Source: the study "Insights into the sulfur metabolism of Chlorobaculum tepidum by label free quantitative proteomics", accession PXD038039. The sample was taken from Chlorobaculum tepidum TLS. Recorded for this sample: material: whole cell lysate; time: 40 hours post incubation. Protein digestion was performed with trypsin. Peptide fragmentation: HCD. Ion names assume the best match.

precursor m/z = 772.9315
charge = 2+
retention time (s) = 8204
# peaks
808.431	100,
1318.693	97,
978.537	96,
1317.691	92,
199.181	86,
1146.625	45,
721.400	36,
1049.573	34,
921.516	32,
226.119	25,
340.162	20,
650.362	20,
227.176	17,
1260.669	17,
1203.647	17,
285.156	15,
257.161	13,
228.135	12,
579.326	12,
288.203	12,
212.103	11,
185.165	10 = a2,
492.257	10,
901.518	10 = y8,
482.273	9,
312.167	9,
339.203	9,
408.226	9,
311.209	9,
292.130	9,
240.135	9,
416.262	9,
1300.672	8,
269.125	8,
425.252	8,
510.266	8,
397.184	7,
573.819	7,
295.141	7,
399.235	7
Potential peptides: {"IVAGVGM[Oxidation]PQLTAIMK": 0.45, "IVAGVGMPQLTAIM[Oxidation]K": 0.15}